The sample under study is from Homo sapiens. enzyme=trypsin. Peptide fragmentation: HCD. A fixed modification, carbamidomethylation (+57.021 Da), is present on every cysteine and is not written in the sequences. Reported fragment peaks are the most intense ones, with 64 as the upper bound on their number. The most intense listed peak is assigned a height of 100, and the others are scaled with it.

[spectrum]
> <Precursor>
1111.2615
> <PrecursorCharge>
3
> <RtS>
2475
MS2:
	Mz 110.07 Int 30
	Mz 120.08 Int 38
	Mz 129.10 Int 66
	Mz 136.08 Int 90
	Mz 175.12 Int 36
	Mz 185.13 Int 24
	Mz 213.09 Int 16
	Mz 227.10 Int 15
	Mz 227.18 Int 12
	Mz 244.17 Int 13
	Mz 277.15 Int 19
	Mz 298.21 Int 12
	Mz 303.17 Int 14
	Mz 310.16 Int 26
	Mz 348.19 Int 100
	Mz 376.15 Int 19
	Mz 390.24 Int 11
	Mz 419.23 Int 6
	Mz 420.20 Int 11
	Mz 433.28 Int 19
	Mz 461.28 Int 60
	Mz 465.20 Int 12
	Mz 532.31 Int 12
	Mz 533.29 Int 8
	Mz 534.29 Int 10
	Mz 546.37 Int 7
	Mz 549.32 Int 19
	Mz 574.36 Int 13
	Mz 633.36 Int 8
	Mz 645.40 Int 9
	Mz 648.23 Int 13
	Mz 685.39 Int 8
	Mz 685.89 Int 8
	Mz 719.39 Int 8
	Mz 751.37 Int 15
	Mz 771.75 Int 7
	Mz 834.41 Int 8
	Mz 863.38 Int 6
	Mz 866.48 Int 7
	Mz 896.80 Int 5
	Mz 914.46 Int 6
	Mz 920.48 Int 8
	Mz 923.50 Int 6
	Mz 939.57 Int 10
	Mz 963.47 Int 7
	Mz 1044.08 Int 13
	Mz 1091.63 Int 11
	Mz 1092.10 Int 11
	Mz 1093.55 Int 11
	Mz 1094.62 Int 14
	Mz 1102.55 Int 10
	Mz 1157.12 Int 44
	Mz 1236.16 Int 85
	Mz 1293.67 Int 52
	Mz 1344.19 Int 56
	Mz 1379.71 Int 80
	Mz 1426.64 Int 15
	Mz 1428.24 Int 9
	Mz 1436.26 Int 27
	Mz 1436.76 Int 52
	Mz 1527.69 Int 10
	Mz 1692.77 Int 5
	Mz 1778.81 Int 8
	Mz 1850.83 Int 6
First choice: ALYLIATN[Deamidated]GTPELQNPEKLSPIFRDFLNR, probability 0.90
Theoretical neutral mass: 3330.7612 Da | Error: +0.4 ppm | Explained intensity: 66% | Cleavages seen: 13 of 28 | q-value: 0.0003 | Protein: Serine/threonine-protein kinase PAK 2 (PAK2, Q13177) | Position in protein: 451-479 | Species: Homo sapiens
Labelled peaks:
175.12: y1
549.32: y4
866.48: y14++
923.50: y15++
1044.08: y17++
1157.12: y19++
1236.16: y21++
1293.67: y22++
1344.19: y23++
1379.71: y24++
1436.26: y25++
185.13: b2
348.19: b3
461.28: b4
574.36: b5
645.40: b6
433.28: a4
546.37: a5
227.10: internal-PE
227.18: internal-LI
277.15: internal-LY
298.21: internal-LIA
390.24: internal-LYL
120.08: imm F
136.08: imm Y
1436.76: y25++ iso1